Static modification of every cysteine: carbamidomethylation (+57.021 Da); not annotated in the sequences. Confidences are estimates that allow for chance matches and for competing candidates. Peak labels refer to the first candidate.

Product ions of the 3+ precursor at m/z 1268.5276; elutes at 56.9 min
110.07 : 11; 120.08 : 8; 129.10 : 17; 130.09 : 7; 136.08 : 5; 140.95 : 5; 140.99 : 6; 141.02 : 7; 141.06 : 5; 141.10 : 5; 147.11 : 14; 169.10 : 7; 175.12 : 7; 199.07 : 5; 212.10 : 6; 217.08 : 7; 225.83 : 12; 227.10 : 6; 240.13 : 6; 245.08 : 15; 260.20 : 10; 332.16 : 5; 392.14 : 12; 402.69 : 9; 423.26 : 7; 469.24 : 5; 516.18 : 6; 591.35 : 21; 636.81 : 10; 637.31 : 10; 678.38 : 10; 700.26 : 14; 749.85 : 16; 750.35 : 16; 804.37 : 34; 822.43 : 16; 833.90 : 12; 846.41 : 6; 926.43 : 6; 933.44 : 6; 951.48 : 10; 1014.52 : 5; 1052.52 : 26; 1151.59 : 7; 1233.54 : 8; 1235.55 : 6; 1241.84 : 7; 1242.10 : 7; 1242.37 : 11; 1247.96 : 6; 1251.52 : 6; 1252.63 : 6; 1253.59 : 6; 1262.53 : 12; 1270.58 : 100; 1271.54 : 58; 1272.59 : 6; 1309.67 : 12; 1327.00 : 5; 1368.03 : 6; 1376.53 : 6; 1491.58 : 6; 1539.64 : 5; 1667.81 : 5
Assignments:
- 147.11: y1 +K
- 260.20: y2 +L
- 423.26: y3 +Y
- 591.35: y5 +PA
- 678.38: y6 +S
- 822.43: y8 +GS
- 951.48: y9 +E
- 1052.52: y10 +T
- 1151.59: y11 +V
- 1252.63: y12 +T
- 1309.67: y13 +G
- 833.90: y16(2+) +DNQ
- 926.43: y18(2+) +GQ
- 245.08: b2 +N[Deamidated]E
- 392.14: b3 +F
- 933.44: b8
- 1247.96: b22(2+)
- 1327.00: b24(2+) +GT
- 1376.53: b25(2+) +V
- 1491.58: b27(2+) +TE
- 129.10: y1-18
- 130.09: y1-17
- 1368.03: b25-17(2+)
- 217.08: a2
- 1262.53: prec-18(3+)
- 332.16: internal PAY
- 120.08: immonium F
- 136.08: immonium Y
Candidate sequences:
#1 N[Deamidated]EFVQKGEADDEDDDEDGQDNQGTVTEGSSPAYLK (confidence 0.90)
Modifications: deamidation on N1
Calculated monoisotopic mass: 3802.5726 Da
Precursor error: -3.0 ppm
Bonds covered: 16 of 34
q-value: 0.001
From protein: Protein polybromo-1 (PBRM1, Q86U86)
Position in protein: 149-183
Stretches of unproven order: N1-E2, V4-E8, A9-D17, G18-Q19, D20-Q22, G28-S29, P31-A32

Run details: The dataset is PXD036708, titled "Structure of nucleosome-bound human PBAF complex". The specimen is from Homo sapiens. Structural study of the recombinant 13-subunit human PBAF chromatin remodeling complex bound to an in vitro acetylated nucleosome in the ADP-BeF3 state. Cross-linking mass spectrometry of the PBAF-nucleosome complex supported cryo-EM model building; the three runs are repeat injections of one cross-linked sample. The proteins underwent trypsin digestion. Measured on Q Exactive (HCD).